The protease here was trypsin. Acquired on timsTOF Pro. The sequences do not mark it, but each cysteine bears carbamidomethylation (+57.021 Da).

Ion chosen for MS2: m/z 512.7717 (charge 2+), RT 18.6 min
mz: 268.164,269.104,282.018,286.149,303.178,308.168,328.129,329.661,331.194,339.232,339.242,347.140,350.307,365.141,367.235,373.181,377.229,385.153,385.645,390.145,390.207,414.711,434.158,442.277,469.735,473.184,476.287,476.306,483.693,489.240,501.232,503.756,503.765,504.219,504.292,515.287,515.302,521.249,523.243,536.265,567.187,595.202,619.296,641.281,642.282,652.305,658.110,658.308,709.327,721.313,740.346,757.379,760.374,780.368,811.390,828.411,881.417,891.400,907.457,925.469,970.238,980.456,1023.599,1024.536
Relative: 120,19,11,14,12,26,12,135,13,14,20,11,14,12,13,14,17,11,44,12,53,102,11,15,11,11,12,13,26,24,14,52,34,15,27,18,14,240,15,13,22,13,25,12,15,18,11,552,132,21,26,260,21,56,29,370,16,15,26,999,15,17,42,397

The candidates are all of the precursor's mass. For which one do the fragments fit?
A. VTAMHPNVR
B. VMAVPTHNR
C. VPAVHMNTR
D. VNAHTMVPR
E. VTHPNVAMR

C.

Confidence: 0.99
What each peak is:
925.469,y8
658.308,y5
1024.536,precursor
828.411,y7
757.379,y6
521.249,y4
329.661,y5++
268.164,b3
414.711,y7++
390.207,y3
503.765,precursor-H2O++
811.390,y7-NH3
504.292,b5
740.346,y6-NH3
907.457,y8-H2O
269.104,int(HM)
504.219,y4-NH3
373.181,y3-NH3
367.235,b4
536.265,int(PAVHM)
641.281,y5-NH3
347.140,int(MNT)